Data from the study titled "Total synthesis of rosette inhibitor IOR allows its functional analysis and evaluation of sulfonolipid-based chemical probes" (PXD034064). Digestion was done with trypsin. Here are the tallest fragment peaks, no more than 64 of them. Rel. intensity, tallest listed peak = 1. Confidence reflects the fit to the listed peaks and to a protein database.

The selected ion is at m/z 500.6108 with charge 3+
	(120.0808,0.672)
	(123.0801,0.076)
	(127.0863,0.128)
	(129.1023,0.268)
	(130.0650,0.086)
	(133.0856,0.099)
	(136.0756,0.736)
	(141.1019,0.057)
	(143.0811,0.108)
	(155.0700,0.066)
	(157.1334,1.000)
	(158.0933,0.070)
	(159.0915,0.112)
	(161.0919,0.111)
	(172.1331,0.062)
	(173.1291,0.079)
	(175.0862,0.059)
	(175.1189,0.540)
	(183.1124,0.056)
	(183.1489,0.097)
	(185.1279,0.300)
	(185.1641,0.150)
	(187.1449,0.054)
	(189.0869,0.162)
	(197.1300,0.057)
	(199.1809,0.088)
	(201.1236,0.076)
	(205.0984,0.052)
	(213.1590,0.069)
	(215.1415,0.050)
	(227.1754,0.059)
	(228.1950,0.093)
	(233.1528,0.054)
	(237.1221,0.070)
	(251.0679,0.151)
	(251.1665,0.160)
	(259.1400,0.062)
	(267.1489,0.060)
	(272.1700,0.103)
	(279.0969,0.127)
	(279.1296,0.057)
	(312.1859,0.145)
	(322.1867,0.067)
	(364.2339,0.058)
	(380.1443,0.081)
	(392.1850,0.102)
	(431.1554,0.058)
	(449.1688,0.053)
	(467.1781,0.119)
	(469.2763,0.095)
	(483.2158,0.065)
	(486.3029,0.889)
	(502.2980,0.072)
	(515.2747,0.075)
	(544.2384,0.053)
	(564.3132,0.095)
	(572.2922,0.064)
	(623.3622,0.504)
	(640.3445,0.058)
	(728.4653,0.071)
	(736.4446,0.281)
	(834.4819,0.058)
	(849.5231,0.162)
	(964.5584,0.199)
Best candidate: ALSTYDLLHPITR
Probability correct: 99%
Chemical formula: C68H110N18O20
Theoretical neutral mass: 1498.8144 Da
Share of listed intensity explained: 61%
Bond coverage: 8 of 12
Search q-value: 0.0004
Protein match: Uncharacterized protein (PTSG_04032, F2U7K8)
Position in protein: 159-171
Measured neutral mass: 1498.811 Da
What each peak is: immonium Y (136.0756), a2 (157.1334), y1-NH3 (158.0933), internal-ST-CO (161.0919), internal-LS-CO (173.1291), y1 (175.1189), internal-LS-H2O (183.1124), b2 (185.1279), internal-ST (189.0869), internal-LL-CO (199.1809), internal-LS (201.1236), internal-LL (227.1754), y2-NH3 (259.1400), internal-YD (279.0969), y5^2 (312.1859), internal-LLH (364.2339), internal-TYD (380.1443), internal-STYD (467.1781), y4-NH3 (469.2763), y4 (486.3029), y9^2 (564.3132), y5 (623.3622), y6 (736.4446), y7 (849.5231), y8 (964.5584)